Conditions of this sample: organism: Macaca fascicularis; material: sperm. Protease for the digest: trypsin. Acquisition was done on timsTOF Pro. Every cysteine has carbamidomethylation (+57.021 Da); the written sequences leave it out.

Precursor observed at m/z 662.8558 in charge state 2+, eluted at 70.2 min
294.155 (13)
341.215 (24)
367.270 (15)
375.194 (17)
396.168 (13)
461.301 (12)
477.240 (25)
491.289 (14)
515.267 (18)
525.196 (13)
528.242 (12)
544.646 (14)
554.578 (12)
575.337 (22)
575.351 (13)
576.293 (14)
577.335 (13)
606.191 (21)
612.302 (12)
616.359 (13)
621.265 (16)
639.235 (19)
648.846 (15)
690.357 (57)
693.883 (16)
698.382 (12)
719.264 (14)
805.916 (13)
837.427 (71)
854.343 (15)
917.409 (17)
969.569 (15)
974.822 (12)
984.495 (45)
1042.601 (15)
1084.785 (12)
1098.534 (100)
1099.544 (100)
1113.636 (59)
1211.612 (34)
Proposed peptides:
#1 ILNFFDDVLTK (confidence 99%)
Modifications: none
Calculated monoisotopic mass: 1323.7075 Da
Mass error: -7.8 ppm
Intensity explained: 48%
Identified fragments:
575.337,y(5)
690.357,y(6)
837.427,y(7)
984.495,y(8)
1098.534,y(9)
1211.612,y(10)
341.215,b(3)
525.196,int. FFDD
1099.544,y(9) 13C